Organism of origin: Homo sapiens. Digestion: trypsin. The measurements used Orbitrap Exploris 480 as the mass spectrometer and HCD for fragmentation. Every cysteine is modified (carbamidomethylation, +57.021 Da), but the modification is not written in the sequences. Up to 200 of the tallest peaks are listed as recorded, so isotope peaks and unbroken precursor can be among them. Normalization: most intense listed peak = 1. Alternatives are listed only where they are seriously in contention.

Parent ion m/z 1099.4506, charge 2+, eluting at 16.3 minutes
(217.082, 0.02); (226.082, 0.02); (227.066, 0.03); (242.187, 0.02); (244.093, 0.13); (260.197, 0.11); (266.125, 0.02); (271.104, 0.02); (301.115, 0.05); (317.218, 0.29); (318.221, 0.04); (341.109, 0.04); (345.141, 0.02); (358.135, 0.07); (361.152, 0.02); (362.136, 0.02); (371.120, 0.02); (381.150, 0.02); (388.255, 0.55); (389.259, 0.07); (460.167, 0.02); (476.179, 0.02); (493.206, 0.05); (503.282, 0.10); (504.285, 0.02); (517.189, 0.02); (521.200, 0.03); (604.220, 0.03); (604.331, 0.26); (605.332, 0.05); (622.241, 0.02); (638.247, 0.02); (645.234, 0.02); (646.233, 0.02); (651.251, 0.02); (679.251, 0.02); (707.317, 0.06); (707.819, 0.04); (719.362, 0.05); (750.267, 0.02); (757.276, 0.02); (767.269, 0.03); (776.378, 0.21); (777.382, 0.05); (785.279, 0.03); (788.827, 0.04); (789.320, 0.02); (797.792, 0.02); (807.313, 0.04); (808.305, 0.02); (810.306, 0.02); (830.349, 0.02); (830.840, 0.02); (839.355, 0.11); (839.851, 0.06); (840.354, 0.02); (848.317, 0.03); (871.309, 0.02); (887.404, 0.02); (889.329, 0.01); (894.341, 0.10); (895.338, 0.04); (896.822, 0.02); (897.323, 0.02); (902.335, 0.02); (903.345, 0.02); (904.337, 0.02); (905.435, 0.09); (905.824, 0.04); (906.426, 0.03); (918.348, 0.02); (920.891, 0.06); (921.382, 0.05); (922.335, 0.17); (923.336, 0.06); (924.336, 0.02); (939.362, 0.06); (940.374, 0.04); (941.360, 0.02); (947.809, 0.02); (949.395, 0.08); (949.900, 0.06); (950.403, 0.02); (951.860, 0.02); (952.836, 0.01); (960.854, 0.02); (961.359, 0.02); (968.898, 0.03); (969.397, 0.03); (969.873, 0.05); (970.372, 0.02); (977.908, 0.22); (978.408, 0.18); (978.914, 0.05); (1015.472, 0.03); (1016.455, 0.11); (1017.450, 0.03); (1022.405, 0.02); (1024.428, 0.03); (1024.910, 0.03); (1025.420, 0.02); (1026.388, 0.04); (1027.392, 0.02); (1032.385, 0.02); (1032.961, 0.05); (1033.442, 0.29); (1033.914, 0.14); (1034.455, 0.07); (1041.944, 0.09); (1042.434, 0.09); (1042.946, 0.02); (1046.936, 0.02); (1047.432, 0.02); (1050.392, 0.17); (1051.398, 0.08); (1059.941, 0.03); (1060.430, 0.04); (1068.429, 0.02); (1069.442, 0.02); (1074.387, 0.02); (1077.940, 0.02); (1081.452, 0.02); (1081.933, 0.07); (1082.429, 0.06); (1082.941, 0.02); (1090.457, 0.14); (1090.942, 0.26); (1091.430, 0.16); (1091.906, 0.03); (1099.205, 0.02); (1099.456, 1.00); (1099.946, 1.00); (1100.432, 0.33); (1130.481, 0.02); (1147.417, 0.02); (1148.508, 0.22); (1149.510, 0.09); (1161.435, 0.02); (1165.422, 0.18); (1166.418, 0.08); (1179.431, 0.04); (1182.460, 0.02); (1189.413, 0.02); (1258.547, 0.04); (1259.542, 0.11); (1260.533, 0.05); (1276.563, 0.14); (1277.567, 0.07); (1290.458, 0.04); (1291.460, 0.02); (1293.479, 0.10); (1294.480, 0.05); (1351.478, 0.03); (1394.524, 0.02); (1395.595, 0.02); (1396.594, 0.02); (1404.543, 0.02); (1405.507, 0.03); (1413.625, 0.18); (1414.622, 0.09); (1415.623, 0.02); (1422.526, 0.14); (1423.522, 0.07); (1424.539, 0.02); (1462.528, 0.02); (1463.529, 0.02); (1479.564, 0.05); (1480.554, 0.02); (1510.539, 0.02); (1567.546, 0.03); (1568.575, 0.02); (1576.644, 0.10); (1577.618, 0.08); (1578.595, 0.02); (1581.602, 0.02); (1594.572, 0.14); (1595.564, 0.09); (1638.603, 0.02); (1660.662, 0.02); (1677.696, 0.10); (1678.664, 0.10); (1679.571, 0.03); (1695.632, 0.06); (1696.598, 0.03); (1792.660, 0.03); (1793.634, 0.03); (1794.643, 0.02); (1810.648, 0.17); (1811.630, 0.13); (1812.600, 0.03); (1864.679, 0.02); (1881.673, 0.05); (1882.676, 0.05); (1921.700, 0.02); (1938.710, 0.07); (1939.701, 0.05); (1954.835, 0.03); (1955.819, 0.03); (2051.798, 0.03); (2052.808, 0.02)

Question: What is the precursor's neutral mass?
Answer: A neutral mass of 2196.887 Da follows from (m/z − 1.00728) × 2.

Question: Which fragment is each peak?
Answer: y2 +LK 260.197, y3 +G 317.218, y4 +A 388.255, y5 +D 503.282, y6 +T 604.331, y7 +D 719.362, y8 +G 776.378, y9 +E 905.435, y11 +DQ 1148.508, y12 +Q 1276.563, y13 +H 1413.625, y13(2+) 707.317, y14 +M(diox) 1576.644, y14(2+) 788.827, y15 +T 1677.696, y15(2+) 839.355, y16(2+) +Y 920.891, y17(2+) +G 949.395, y18 +G 1954.835, y18(2+) 977.908, y19(2+) +Q 1041.944, b2 +DQ 244.093, b3 +G 301.115, b4 +G 358.135, b5 +Y 521.200, b6 +T 622.241, b7 +M(diox) 785.279, b8 +H 922.335, b9 +Q 1050.392, b10 +D 1165.422, b11 +Q 1293.479, b12 +E 1422.526, b13 +G 1479.564, b14 +D 1594.572, b14(2+) 797.792, b15 +T 1695.632, b15(2+) 848.317, b16 +D 1810.648, b16(2+) 905.824, b17 +A 1881.673, b17(2+) 941.360, b18 +G 1938.710, b19 +L 2051.798, b19(2+) 1026.388, y2-18 242.187, y9-18 887.404, y10-18 1015.472, y10-17 1016.455, y11-18 1130.481, y12-18 1258.547, y12-17 1259.542, y13-18 1395.595, y15-17 1660.662, y15-18(2+) 830.349, y15-17(2+) 830.840, y18-18(2+) 968.898, b2-18 226.082, b2-17 227.066, b4-17 341.109, b7-18 767.269, b8-18 904.337, b9-18 1032.385, b10-18 1147.417, b11-18(2+) 638.247, b12-17 1405.507, b13-17 1462.528, b16-18 1792.660, b16-17 1793.634, b16-18(2+) 896.822, b17-17 1864.679, b18-17 1921.700, b18-18(2+) 960.854, a5 493.206, a8 894.341, a9 1022.405, a12 1394.524, precursor-18(2+) 1090.457, precursor-17(2+) 1090.942, precursor(2+) 1099.456, internal DT 217.082, internal HQ 266.125, internal TDAG 345.141, internal HQD 381.150, y3 iso1 318.221, y4 iso1 389.259, y5 iso1 504.285, y6 iso1 605.332, y13(2+) iso1 707.819, y8 iso1 777.382, y15(2+) iso1 839.851, y15(2+) iso2 840.354, a8 iso1 895.338, b16-18(2+) iso1 897.323, b8 iso1 923.336, b8 iso2 924.336, y17(2+) iso1 949.900, y17(2+) iso2 950.403, b18-18(2+) iso1 961.359, y18-18(2+) iso1 969.397, y18(2+) iso1 978.408, y18(2+) iso2 978.914, y10-17 iso1 1017.450, b9 iso1 1051.398, y11 iso1 1149.510, b10 iso1 1166.418, y12 iso1 1277.567, b11 iso1 1294.480, y13-18 iso1 1396.594, y13 iso1 1414.622, y13 iso2 1415.623, b12 iso1 1423.522, b13-17 iso1 1463.529, b14 iso1 1595.564, b16-17 iso1 1794.643, b17 iso1 1882.676, b18 iso1 1939.701, b19 iso1 2052.808

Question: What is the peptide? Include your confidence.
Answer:
#1 DQGGYTM(diox)HQDQEGDTDAGLK, good

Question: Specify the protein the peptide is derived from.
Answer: Microtubule-associated protein tau (MAPT, P10636), residues 25 to 44.

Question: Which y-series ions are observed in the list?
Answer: y2, y3, y4, y5, y6, y7, y8, y9, y11, y12, y13, y14, y15, y16, y17, y18 and y19.

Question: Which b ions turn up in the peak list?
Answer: b2, b3, b4, b5, b6, b7, b8, b9, b10, b11, b12, b13, b14, b15, b16, b17, b18 and b19.